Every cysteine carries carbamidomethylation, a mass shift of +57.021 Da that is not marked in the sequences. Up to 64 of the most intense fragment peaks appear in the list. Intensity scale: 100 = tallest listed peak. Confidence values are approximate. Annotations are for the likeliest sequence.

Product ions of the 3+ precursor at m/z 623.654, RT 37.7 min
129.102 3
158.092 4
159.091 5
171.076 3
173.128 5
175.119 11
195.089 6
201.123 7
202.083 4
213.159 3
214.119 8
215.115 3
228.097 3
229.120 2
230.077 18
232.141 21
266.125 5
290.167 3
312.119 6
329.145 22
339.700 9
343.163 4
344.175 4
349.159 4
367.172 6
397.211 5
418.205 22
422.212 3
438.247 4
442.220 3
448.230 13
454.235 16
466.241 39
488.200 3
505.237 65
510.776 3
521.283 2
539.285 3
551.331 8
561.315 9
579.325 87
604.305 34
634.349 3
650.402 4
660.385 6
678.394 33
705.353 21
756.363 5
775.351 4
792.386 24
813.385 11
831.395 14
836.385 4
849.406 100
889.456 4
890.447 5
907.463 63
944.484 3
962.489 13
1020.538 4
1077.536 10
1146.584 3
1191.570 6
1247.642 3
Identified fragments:
y1 +R	175.119
y2 +G	232.141
y4 +GE	418.205
y5 +S	505.237
y6 +V	604.305
y7 +T	705.353
y8 +S	792.386
y9 +G	849.406
y10 +L	962.489
y12 +ND	1191.570
b2 +HG	195.089
b3 +A	266.125
b4 +T	367.172
b5 +V	466.241
b6 +I	579.325
b6²⁺	290.167
b7 +V	678.394
b7²⁺	339.700
b9 +ND	907.463
b9²⁺	454.235
b10²⁺ +L	510.776
b11²⁺ +G	539.285
y1-NH3	158.092
y2-NH3	215.115
y7-H2O²⁺	344.175
y8-NH3	775.351
y9-H2O	831.395
y10-H2O	944.484
b4-H2O	349.159
b5-H2O	448.230
b6-H2O	561.315
b7-H2O	660.385
b9-H2O	889.456
b12-H2O	1146.584
b13-H2O	1247.642
a5	438.247
a6	551.331
a7	650.402
internal-TV-CO	173.128
internal-TV	201.123
internal-ND-CO	202.083
internal-VI	213.159
internal-VN	214.119
internal-DL	229.120
internal-ND	230.077
internal-VND	329.145
internal-NDL	343.163
Peptide candidates:
  HGATVIVNDLGSTVSGEGR	99%
Modified residues: none
Chemical formula: C77H129N25O29
Calculated monoisotopic mass: 1867.9388 Da
Taxon: Frankia alni
Residues whose order the peaks leave open: H1-G2, N8-D9, G16-E17

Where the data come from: The sample was sourced from Frankia alni ACN14a. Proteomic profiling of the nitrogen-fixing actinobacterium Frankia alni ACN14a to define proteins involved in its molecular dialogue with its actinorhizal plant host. Recorded for this sample: strain: ACN14a. The protease used was trypsin. Which instrument? Q Exactive.